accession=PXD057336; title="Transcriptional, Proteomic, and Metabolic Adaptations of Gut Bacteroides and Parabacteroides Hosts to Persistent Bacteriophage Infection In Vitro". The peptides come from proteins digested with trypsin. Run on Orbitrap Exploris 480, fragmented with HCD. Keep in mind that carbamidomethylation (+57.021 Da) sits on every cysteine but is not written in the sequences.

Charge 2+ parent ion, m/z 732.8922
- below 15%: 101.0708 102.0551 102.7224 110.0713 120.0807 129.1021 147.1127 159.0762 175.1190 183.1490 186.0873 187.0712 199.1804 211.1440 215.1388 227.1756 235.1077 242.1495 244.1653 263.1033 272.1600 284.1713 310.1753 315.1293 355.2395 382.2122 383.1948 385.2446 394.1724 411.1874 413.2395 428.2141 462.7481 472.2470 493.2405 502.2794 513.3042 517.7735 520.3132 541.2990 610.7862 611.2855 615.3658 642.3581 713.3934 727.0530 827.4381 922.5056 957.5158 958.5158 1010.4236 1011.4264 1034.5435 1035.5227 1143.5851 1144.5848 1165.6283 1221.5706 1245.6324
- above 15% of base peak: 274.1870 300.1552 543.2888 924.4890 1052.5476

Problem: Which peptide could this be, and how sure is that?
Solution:
- GELIQPNAVPGDVR, almost certain

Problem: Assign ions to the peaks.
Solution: 175.1190 (y1) | 274.1870 (y2) | 543.2888 (y5) | 642.3581 (y6) | 713.3934 (y7) | 827.4381 (y8) | 924.4890 (y9) | 462.7481 (y9(2+)) | 1052.5476 (y10) | 1165.6283 (y11) | 187.0712 (b2) | 300.1552 (b3) | 413.2395 (b4) | 541.2990 (b5) | 922.5056 (b9) | 1034.5435 (y10-H2O) | 1035.5227 (y10-NH3) | 517.7735 (y10-H2O(2+)) | 159.0762 (a2) | 272.1600 (a3) | 385.2446 (a4) | 513.3042 (a5) | 186.0873 (internal-NA) | 199.1804 (internal-LI-CO) | 227.1756 (internal-LI) | 242.1495 (internal-IQ) | 101.0708 (imm Q) | 102.0551 (imm E)

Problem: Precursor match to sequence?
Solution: Compared with the calculated m/z (732.8939), the error amounts to -2.3 ppm.

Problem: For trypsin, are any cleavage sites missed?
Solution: There are none.